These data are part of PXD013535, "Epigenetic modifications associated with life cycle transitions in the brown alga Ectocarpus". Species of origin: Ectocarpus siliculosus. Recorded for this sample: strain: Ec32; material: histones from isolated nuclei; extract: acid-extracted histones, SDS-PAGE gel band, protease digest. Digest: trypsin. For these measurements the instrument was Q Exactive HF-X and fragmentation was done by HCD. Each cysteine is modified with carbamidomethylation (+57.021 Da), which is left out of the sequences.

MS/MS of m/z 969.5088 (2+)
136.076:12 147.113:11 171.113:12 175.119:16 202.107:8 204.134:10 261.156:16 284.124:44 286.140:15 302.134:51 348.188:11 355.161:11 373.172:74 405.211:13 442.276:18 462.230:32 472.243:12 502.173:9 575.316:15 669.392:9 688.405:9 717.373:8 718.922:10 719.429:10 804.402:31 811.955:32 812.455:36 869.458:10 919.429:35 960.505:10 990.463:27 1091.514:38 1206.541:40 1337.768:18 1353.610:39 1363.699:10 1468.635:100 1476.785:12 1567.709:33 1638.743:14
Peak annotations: y1 at 147.113; y2 at 204.134; y3 at 261.156; GEV internal at 286.140; y4 at 348.188; y5 at 405.211; y6 at 462.230; b5 at 502.173; y7 at 575.316; y13++ at 669.392; y8 at 688.405; y14++ at 718.922; y14++ 13C at 719.429; y16++ at 811.955; y16++ 13C at 812.455; prec-H2O++ at 960.505; y13 at 1337.768; b12 at 1363.699; b13 at 1476.785
Leading candidate: AEDGEVPRPLWLLGGSGGK (confident, 99%)
Modifications: none
Formula: C86H136N24O27
Explained intensity: 31%
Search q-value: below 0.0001